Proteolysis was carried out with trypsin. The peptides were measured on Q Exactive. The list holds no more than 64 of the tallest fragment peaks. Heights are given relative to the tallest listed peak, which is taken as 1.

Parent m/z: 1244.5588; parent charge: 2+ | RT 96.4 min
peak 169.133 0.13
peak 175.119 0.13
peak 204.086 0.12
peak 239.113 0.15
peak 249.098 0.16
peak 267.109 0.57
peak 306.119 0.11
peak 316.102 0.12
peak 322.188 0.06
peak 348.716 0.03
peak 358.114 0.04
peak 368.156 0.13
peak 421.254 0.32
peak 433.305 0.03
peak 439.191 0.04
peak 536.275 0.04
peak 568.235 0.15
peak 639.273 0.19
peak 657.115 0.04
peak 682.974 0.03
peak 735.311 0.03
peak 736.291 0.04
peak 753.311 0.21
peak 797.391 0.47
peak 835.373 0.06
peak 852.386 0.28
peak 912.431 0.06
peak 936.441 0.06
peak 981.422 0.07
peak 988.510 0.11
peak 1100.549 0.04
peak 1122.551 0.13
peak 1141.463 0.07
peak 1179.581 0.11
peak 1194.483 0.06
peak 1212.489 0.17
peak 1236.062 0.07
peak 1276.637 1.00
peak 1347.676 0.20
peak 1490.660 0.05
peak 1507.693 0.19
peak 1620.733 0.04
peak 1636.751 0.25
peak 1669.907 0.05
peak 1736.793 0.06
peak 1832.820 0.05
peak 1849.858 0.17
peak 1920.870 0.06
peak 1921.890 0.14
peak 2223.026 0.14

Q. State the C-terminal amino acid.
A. It is arginine (R).

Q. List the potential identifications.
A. HETAEANVEC[Carbamidomethyl]APGPLDNFDVFR
Conf.: very strong, 99%

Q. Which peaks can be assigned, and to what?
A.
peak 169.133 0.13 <none>
peak 175.119 0.13 <y1>
peak 204.086 0.12 <none>
peak 239.113 0.15 <a2>
peak 249.098 0.16 <b2-H2O>
peak 267.109 0.57 <b2>
peak 306.119 0.11 <none>
peak 316.102 0.12 <none>
peak 322.188 0.06 <y2>
peak 348.716 0.03 <none>
peak 358.114 0.04 <none>
peak 368.156 0.13 <b3>
peak 421.254 0.32 <y3>
peak 433.305 0.03 <none>
peak 439.191 0.04 <b4>
peak 536.275 0.04 <y4>
peak 568.235 0.15 <b5>
peak 639.273 0.19 <b6>
peak 657.115 0.04 <none>
peak 682.974 0.03 <none>
peak 735.311 0.03 <b7-H2O>
peak 736.291 0.04 <b7-NH3>
peak 753.311 0.21 <b7>
peak 797.391 0.47 <y6>
peak 835.373 0.06 <b8-NH3>
peak 852.386 0.28 <b8>
peak 912.431 0.06 <y7>
peak 936.441 0.06 <none>
peak 981.422 0.07 <b9>
peak 988.510 0.11 <none>
peak 1100.549 0.04 <none>
peak 1122.551 0.13 <y9>
peak 1141.463 0.07 <b10>
peak 1179.581 0.11 <y10>
peak 1194.483 0.06 <b11-H2O>
peak 1212.489 0.17 <b11>
peak 1236.062 0.07 <precursor-NH3²⁺>
peak 1276.637 1.00 <y11>
peak 1347.676 0.20 <y12>
peak 1490.660 0.05 <y13-NH3>
peak 1507.693 0.19 <y13>
peak 1620.733 0.04 <none>
peak 1636.751 0.25 <y14>
peak 1669.907 0.05 <none>
peak 1736.793 0.06 <none>
peak 1832.820 0.05 <y16-NH3>
peak 1849.858 0.17 <y16>
peak 1920.870 0.06 <y17>
peak 1921.890 0.14 <none>
peak 2223.026 0.14 <none>